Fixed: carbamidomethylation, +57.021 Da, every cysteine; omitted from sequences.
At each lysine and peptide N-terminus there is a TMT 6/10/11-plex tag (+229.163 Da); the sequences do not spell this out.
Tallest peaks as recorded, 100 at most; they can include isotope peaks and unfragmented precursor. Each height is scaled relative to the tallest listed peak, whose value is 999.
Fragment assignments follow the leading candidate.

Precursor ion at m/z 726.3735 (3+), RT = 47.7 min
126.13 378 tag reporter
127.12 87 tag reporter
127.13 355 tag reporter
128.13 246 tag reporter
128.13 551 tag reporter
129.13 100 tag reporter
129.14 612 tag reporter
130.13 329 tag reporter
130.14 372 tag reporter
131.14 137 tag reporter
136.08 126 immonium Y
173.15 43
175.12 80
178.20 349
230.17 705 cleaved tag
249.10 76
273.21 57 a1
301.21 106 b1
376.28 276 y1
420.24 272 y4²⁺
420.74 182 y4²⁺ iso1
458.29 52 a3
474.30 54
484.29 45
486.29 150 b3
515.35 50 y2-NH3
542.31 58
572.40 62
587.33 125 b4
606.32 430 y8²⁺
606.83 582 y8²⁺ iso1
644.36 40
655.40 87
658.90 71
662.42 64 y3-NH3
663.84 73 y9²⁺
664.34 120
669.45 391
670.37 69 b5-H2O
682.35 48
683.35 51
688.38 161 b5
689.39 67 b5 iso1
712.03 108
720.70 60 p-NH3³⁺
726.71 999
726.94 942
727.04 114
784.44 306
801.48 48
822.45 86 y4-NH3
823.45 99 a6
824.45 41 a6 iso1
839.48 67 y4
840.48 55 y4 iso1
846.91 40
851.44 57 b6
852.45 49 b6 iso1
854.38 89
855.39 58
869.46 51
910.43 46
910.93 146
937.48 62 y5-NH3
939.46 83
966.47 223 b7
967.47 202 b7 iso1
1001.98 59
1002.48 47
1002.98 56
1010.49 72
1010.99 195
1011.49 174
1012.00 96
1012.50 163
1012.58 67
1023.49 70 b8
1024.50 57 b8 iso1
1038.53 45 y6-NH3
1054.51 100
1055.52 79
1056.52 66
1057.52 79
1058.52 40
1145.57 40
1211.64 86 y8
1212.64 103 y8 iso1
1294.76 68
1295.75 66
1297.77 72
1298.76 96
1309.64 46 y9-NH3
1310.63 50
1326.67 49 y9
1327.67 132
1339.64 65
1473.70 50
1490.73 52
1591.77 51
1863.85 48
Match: AGQTTYN[+0.9840]GVTDCFRK [high]
Modified residues: deamidation on N7
Calculated mass: 2176.0988 Da
Mass error: -0.1 ppm
Share of listed intensity explained: 55%
Bonds covered: 9 of 14
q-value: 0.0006
From protein: Electrogenic aspartate/glutamate antiporter SLC25A13, mitochondrial (Slc25a13, Q9QXX4)
Location: 555-569
Protein's organism: Mus musculus
Precursor neutral mass: 2176.099 Da

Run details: The material is from Mus musculus. Sample details: run type: fraction series; material: liver; genotype: Hlcs floxed; time: 24 h fasted; tmt mix: eGFP-injected control and iCre-injected Hlcs liver knockout; fraction: 3. The proteins had been digested by trypsin. Mass spectrometer Orbitrap Fusion Lumos, fragmentation HCD.